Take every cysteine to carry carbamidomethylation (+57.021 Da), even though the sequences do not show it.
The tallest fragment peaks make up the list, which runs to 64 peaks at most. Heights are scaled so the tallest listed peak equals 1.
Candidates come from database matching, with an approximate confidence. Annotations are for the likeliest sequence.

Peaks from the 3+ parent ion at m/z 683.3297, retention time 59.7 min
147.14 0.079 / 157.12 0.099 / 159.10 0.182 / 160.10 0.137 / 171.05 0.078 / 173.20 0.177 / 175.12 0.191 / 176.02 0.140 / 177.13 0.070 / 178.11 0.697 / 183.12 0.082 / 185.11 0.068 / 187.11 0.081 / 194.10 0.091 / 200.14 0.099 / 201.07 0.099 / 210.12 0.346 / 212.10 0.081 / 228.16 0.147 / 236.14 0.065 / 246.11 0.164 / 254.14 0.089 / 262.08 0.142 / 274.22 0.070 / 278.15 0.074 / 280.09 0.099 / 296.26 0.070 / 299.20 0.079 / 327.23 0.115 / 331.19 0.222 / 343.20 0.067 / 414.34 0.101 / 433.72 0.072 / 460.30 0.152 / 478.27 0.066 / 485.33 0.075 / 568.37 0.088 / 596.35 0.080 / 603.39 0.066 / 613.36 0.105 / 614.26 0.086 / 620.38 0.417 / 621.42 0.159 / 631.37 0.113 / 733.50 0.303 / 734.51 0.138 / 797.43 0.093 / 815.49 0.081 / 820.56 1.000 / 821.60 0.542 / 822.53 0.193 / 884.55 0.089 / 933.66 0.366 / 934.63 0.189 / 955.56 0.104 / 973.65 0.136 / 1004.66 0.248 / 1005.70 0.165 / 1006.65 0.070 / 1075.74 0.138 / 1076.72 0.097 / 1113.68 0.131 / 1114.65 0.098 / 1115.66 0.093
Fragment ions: {"175.12": "y1", "274.22": "y2", "331.19": "y3", "460.30": "y4", "620.38": "y5", "733.50": "y6", "820.56": "y7", "933.66": "y8", "1004.66": "y9", "1075.74": "y10", "246.11": "b3", "631.37": "b7", "815.49": "b9", "973.65": "b11", "228.16": "b3-18", "327.23": "b4-18", "613.36": "b7-18", "797.43": "b9-18", "955.56": "b11-18", "478.27": "b11-18(2+)", "621.42": "y5 M+1", "734.51": "y6 M+1", "821.60": "y7 M+1", "934.63": "y8 M+1", "1005.70": "y9 M+1", "1076.72": "y10 M+1"}
Leading candidate: SGTVNGDPSSAAALSLCEGVR, very strong, 99%
Monoisotopic mass: 2046.9640 Da
Precursor mass error: +1.6 ppm
Cleavages seen: 13 of 20
Measured neutral mass: 2046.967 Da
Specificity: one end was not made by the enzyme
Order taken from the database: S1-T3, V4-D7, P8-S9, S10-A11

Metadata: Proteins were digested with trypsin. Fragmentation | HCD. Fragment masses are of low resolution, good to about 0.5 m/z.